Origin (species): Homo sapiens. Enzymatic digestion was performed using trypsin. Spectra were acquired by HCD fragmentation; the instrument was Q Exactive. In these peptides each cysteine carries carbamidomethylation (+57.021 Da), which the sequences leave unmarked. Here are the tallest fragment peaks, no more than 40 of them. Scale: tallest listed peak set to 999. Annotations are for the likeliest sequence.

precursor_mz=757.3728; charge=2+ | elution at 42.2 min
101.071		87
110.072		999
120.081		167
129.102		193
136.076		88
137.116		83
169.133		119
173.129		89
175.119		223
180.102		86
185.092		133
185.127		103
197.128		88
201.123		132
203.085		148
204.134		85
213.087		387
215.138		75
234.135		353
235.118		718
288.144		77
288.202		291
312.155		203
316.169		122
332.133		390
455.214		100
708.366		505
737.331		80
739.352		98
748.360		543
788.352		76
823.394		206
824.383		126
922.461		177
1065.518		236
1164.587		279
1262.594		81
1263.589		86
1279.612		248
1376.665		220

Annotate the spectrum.
175.12 [y1]; 288.20 [y2]; 708.37 [y6]; 823.39 [y7]; 922.46 [y8]; 1065.52 [y9]; 1164.59 [y10]; 1279.61 [y11]; 1376.67 [y12]; 235.12 [b2]; 1262.59 [y11-NH3]; 332.13 [b3-H2O]; 788.35 [b7-H2O]; 748.36 [precursor-H2O 2+]; 185.09 [int PD-CO]; 213.09 [int PD]; 312.16 [int PDV]; 455.21 [int PDVE[Methyl]]; 110.07 [imm. H]; 120.08 [imm. F]; 1263.59 [y11-NH3 13C]

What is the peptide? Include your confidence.
HPDVE[Methyl]VDGFSELR
Confidence: 90%